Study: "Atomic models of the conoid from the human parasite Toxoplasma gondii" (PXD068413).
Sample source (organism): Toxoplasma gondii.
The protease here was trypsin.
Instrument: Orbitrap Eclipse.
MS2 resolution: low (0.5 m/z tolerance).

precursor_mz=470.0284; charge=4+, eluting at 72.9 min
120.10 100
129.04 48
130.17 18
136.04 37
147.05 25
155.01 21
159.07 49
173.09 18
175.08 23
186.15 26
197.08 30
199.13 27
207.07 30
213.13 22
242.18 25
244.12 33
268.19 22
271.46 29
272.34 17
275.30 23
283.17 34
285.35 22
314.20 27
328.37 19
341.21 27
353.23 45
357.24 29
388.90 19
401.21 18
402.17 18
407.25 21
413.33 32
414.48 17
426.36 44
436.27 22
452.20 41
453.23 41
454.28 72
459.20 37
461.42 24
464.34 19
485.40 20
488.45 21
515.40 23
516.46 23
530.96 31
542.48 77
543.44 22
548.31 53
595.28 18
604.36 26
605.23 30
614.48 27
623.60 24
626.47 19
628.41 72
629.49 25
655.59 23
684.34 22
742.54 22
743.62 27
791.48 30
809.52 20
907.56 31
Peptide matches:
#1 QLQVYKDFLSIGPLKK (99%)
Mods: none
Calculated monoisotopic mass: 1876.0822 Da
Precursor error: +1.2 ppm
Backbone bonds with an ion: 8 of 15
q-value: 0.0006
Protein's organism: Toxoplasma gondii
Precursor neutral mass: 1876.084 Da
Annotated peaks:
120.10 100 imm. F
129.04 48 y1-H2O
130.17 18 n/a
136.04 37 imm. Y
147.05 25 y1
155.01 21 n/a
159.07 49 n/a
173.09 18 n/a
175.08 23 n/a
186.15 26 n/a
197.08 30 n/a
199.13 27 n/a
207.07 30 n/a
213.13 22 n/a
242.18 25 b2
244.12 33 n/a
268.19 22 n/a
271.46 29 n/a
272.34 17 n/a
275.30 23 y2
283.17 34 n/a
285.35 22 n/a
314.20 27 n/a
328.37 19 y6++
341.21 27 n/a
353.23 45 n/a
357.24 29 n/a
388.90 19 n/a
401.21 18 n/a
402.17 18 n/a
407.25 21 n/a
413.33 32 n/a
414.48 17 n/a
426.36 44 n/a
436.27 22 n/a
452.20 41 n/a
453.23 41 n/a
454.28 72 n/a
459.20 37 n/a
461.42 24 n/a
464.34 19 n/a
485.40 20 y4
488.45 21 n/a
515.40 23 n/a
516.46 23 n/a
530.96 31 n/a
542.48 77 y5
543.44 22 y5 M+1
548.31 53 n/a
595.28 18 n/a
604.36 26 n/a
605.23 30 n/a
614.48 27 n/a
623.60 24 y11++
626.47 19 n/a
628.41 72 n/a
629.49 25 n/a
655.59 23 y6
684.34 22 n/a
742.54 22 y7
743.62 27 n/a
791.48 30 n/a
809.52 20 n/a
907.56 31 n/a